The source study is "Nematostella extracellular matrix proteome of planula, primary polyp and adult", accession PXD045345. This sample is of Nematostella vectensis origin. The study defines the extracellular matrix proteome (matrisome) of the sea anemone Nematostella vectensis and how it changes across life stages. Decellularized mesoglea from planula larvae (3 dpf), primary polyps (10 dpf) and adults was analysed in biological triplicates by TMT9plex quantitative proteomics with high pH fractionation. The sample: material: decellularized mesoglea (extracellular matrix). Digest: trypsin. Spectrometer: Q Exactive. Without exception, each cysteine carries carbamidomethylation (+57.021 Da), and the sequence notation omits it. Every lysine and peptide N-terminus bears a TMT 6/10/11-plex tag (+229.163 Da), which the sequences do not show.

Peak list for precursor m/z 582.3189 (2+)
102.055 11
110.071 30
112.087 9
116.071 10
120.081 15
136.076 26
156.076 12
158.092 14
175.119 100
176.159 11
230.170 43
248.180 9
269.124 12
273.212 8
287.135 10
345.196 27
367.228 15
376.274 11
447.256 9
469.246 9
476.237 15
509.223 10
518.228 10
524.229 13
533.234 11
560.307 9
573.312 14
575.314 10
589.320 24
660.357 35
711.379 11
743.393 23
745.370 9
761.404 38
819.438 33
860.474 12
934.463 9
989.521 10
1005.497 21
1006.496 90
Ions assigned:
y1: 175.119
intact tag: 230.170
b5: 761.404
b4: 660.357
y7: 819.438
b1: 345.196
b3: 589.320
b5-H2O: 743.393
b2: 476.237
y1-NH3: 158.092
parent-H2O++: 573.312
b6: 860.474
immonium E: 102.055
y5: 575.314
b7: 989.521
y2-NH3: 287.135
immonium R-NH3: 112.087
Likeliest peptide: DMLATVER
Confidence in the match: 99%
Modifications: only the fixed ones
Molecular formula: C46[13C]4H87N12[15N]O16S
Theoretical neutral mass: 1162.6219 Da
Error: +1.2 ppm
Explained intensity: 54%
Bonds covered: 7 of 7
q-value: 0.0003
Source protein: PID domain-containing protein (NEMVEDRAFT_v1g201851, A7RTC9)
Location: 198-205
Species: Nematostella vectensis
Residues the ladder does not order: none